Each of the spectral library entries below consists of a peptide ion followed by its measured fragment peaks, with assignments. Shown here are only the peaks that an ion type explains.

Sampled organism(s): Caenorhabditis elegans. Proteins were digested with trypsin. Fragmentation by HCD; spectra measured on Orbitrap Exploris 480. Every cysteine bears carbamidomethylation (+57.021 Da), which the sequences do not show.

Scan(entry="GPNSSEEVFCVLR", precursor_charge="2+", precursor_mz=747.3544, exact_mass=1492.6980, mz=[120.080,127.086,155.080,175.118,212.102,269.124,288.201,328.160,338.142,356.155,547.297,694.368,710.332,718.842,738.346,793.436,922.476,1051.514,1138.554,1207.571,1225.584,1322.607,1339.623], h=[357,655,319,462,356,185,196,142,143,224,329,1000,121,142,303,581,672,748,807,95,844,143,571], annotation=["F immonium","a2","b2","y1","internal-PN","b3","y2","a4","b4-H2O","b4","y4","y5","y12-NH3++","y12++","prec-H2O++","y6","y7","y8","y9","y10-H2O","y10","y11-NH3","y11"])
ID confidence: almost certain, 99%

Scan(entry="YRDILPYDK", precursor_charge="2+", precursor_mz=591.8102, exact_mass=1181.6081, mz=[129.102,130.086,136.075,147.112,233.128,261.122,262.140,376.147,379.712,435.197,504.240,522.254,548.283,633.373,661.364,863.442,893.484,921.469,1036.509], h=[453,262,241,560,83,68,544,191,120,96,73,479,211,219,1000,85,230,397,554], annotation=["y1-H2O","y1-NH3","Y immonium","y1","internal-PY-CO","internal-PY","y2","internal-PYD","b6++","b3","y4-H2O","y4","b4","a5","b5","y7","a7","b7","b8"])
ID confidence: almost certain, 99%

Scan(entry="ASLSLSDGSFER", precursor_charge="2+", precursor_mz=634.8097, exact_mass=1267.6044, mz=[120.080,131.081,159.076,173.128,175.118,201.122,244.165,254.148,270.143,272.160,288.154,341.180,359.192,538.256,595.279,710.305,797.338,910.420,979.447,997.454,1110.526], h=[140,78,201,191,163,240,56,224,68,55,71,257,128,42,367,245,1000,409,62,737,91], annotation=["F immonium","a2","b2","internal-SL-CO","y1","internal-SL","a3","b3-H2O","internal-SLS-H2O","b3","internal-SLS","b4-H2O","b4","y4","y5","y6","y7","y8","y9-H2O","y9","y10"])
ID confidence: almost certain, 99%

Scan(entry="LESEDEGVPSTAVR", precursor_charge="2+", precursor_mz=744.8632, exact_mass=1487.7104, mz=[175.118,189.086,199.070,215.138,217.081,243.133,245.075,274.185,302.097,312.153,330.164,332.107,345.224,401.165,441.194,459.203,461.147,533.303,574.232,613.331,630.353,729.422,742.280,760.291,786.443,841.351,859.367,915.484,1030.511,1159.553,1246.584,1375.634], h=[48,27,18,210,58,218,39,16,34,30,50,66,18,18,28,18,35,26,35,20,1000,67,19,30,301,16,20,139,205,66,261,22], annotation=["y1","internal-ST","internal-ES-H2O","a2","internal-ES","b2","internal-ED","y2","internal-DEG","b3-H2O","b3","internal-SED","y3","internal-DEGV","b4-H2O","b4","internal-ESED","y5","b5","y6-NH3","y6","y7","b7-H2O","b7","y8","b8-H2O","b8","y9","y10","y11","y12","y13"])
ID confidence: almost certain, 99%

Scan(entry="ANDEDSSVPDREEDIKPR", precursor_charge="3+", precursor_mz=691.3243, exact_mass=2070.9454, mz=[169.060,175.119,186.087,230.078,301.111,513.347,627.824,677.359,720.875,764.389,821.898,886.425,943.930], h=[223,145,387,116,265,332,923,240,536,571,1000,299,912], annotation=["b2-NH3","y1","b2","internal-ND","b3","y4","y10++","y11++","y12++","y13++","y14++","y15++","y16++"])
ID confidence: almost certain, 99%